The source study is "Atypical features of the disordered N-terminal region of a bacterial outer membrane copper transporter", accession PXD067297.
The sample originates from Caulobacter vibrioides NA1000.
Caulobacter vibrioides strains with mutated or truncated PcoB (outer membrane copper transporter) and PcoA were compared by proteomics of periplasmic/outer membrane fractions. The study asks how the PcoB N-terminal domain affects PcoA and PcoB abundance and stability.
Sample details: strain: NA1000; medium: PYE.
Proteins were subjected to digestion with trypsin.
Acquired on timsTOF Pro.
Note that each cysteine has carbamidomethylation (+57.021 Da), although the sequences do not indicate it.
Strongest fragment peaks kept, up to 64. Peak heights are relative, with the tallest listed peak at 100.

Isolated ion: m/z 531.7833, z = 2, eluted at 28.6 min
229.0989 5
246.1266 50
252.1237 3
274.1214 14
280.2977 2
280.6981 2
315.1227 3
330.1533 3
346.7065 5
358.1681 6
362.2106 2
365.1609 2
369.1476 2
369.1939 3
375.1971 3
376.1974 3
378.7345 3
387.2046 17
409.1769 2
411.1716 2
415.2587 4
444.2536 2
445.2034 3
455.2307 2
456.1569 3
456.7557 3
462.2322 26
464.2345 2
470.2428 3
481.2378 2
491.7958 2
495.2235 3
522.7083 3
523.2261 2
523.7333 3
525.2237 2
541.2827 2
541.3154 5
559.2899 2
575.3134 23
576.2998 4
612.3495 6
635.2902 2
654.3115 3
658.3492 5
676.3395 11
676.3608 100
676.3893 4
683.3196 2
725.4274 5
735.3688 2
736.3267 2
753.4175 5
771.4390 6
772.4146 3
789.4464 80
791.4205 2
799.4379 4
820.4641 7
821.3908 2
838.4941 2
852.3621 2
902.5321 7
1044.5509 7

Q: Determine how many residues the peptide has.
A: Its length is 10 residues.

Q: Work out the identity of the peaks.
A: 375.1971 y4; 462.2322 y5; 575.3134 y6; 676.3608 y7; 789.4464 y8; 902.5321 y9; 274.1214 b2; 387.2046 b3; 358.1681 y4-NH3; 445.2034 y5-NH3; 658.3492 y7-H2O; 771.4390 y8-H2O; 772.4146 y8-NH3; 369.1939 b3-H2O; 470.2428 b4-H2O; 246.1266 a2

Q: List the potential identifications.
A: CLITLSNGGK (confidence 99%)

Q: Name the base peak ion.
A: m/z 676.3608 corresponds to y7, i.e. the last 7 residues (TLSNGGK), charge 1+.

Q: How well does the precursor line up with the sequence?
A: -1.8 ppm, based on a calculated m/z of 531.7842.